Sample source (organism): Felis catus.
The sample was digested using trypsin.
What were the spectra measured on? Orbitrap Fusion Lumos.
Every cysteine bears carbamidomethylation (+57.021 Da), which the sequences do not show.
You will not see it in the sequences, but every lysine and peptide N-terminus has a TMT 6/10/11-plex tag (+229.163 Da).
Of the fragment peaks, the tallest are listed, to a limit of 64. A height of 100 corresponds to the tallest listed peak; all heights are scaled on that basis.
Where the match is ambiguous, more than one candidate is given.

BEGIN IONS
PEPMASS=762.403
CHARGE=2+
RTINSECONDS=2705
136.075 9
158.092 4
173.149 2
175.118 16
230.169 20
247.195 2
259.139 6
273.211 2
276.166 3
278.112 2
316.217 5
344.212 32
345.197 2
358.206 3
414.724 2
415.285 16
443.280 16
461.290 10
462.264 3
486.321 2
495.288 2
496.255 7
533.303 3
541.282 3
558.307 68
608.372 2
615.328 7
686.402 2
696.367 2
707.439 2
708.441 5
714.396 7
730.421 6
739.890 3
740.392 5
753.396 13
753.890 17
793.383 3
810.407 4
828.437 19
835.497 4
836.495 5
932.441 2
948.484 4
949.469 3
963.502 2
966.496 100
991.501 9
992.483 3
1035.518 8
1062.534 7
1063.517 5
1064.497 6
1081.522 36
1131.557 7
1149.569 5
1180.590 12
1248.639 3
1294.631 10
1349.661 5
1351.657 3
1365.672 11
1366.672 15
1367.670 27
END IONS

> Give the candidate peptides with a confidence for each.
NVN[Deamidated]GVNYASVTR
Posterior probability: 0.99

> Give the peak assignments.
175.118 -> y1, 276.166 -> y2, 462.264 -> y4, 533.303 -> y5, 696.367 -> y6, 810.407 -> y7, 966.496 -> y9, 1081.522 -> y10, 1180.590 -> y11, 344.212 -> b1, 443.280 -> b2, 558.307 -> b3, 615.328 -> b4, 714.396 -> b5, 828.437 -> b6, 991.501 -> b7, 1062.534 -> b8, 1149.569 -> b9, 1248.639 -> b10, 158.092 -> y1-NH3, 259.139 -> y2-NH3, 358.206 -> y3-NH3, 793.383 -> y7-NH3, 948.484 -> y9-H2O, 949.469 -> y9-NH3, 1063.517 -> y10-H2O, 1064.497 -> y10-NH3, 541.282 -> b3-NH3, 1131.557 -> b9-H2O, 316.217 -> a1, 415.285 -> a2, 686.402 -> a5, 963.502 -> a7, 753.396 -> precursor-H2O 2+, 753.890 -> precursor-NH3 2+, 278.112 -> int. NY, 136.075 -> Y immonium, 230.169 -> cleaved tag

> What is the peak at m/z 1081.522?
The ion observed at m/z 1081.522 is y10. It represents the last 10 residues (NGVNYASVTR), charge 1+.

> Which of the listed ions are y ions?
y1, y2, y4, y5, y6, y7, y9, y10 and y11.

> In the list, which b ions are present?
b1, b2, b3, b4, b5, b6, b7, b8, b9 and b10.

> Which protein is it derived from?
cathepsin X (CTSZ, A0ABI7WAP7), residues 42 to 53.